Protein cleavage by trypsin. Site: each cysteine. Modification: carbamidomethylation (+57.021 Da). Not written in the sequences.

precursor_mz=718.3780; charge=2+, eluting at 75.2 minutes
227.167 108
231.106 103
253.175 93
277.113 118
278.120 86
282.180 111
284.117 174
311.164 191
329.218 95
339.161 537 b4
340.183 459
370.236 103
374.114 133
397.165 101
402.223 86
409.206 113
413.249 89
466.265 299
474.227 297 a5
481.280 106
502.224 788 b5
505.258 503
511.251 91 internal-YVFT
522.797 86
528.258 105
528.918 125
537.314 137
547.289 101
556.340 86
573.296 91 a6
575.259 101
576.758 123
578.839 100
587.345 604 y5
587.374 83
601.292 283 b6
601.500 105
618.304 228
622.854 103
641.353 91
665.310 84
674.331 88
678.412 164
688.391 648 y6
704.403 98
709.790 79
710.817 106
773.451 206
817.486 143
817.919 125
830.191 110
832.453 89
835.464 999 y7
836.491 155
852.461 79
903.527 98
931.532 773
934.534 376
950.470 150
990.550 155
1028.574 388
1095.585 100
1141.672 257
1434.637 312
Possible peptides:
#1 [Gln->pyro-Glu]-QGGLYVFTPTITR, 90%
Modified residues: cyclisation to pyroglutamate on the N-terminus
Matched intensity: 33%
Cleavages seen: 5 of 12
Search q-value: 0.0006
Precursor neutral mass: 1434.741 Da
Order not fixed by the main ion series: Q1-L4, P9-R13